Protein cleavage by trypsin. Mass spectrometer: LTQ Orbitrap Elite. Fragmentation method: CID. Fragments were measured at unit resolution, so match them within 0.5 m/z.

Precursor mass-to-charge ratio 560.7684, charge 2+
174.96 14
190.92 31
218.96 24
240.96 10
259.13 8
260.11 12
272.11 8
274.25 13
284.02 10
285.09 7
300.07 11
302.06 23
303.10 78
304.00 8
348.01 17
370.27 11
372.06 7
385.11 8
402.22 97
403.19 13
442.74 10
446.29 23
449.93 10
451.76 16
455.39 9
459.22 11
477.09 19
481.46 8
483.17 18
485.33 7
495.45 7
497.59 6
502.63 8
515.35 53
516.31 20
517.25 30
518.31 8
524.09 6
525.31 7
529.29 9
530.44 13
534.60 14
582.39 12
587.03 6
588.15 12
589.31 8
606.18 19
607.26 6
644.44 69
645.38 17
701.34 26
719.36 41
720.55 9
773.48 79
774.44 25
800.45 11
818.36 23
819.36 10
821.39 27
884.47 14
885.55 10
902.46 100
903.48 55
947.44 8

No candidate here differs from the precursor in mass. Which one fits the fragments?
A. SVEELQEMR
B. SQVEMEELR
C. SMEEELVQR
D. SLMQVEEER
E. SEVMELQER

Option C.

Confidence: 99%
Interpreted peaks: y1 174.96, a2 190.92, b2 218.96, y2 303.10, b3 348.01, y3-17 385.11, y3 402.22, y3 iso1 403.19, y7^2 451.76, b4-18 459.22, b4 477.09, y4 515.35, y4 iso1 516.31, y8^2 517.25, b5-18 588.15, b5 606.18, b5 iso1 607.26, y5 644.44, y5 iso1 645.38, b6-18 701.34, b6 719.36, b6 iso1 720.55, y6 773.48, y6 iso1 774.44, b7-18 800.45, b7 818.36, b7 iso1 819.36, y7-18 884.47, y7-18 iso1 885.55, y7 902.46, y7 iso1 903.48